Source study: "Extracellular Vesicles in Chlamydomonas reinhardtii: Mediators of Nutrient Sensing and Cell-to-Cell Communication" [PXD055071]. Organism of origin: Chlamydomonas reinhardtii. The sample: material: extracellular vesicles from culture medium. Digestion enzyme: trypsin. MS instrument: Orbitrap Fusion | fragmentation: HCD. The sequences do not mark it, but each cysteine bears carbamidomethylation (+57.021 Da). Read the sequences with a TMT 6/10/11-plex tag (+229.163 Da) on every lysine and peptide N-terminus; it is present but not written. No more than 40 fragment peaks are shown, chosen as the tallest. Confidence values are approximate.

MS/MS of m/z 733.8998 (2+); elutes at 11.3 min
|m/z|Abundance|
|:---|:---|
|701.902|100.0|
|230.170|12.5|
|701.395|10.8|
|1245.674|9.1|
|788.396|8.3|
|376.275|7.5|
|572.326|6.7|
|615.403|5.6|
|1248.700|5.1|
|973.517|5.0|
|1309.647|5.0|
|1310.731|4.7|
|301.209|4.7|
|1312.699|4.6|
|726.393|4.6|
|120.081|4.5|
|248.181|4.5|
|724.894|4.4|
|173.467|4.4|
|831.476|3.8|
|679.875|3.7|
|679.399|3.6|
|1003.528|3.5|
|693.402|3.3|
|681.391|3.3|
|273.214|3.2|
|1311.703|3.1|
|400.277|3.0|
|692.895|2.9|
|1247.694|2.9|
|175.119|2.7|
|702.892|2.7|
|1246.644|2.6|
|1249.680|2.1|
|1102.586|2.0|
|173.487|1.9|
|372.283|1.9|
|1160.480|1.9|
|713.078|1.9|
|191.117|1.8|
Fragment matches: 230.170 -> cleaved tag; 273.214 -> a1; 301.209 -> b1; 372.283 -> a2; 376.275 -> y1; 400.277 -> b2; 572.326 -> b4; 615.403 -> y4-CH4SO; 679.399 -> y4; 701.902 -> precursor-CH4SO 2+; 724.894 -> precursor-H2O 2+; 788.396 -> b6; 831.476 -> y6-CH4SO; 1003.528 -> y8-CH4SO
Candidate sequences:
1) AVGDTDGM(+15.99)VK - 99%
Formula: C56[13C]8H109N13[15N]2O21S; Theoretical neutral mass: 1465.7852 Da; Precursor error: -0.1 ppm; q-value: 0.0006; Protein match: Dihydrolipoyl dehydrogenase (CHLRE_18g749847v5, A8J1T4); Protein positions: 424-433; Species: Chlamydomonas reinhardtii; Order not shown by the fragments: G3-D4, T5-D6, G7-V9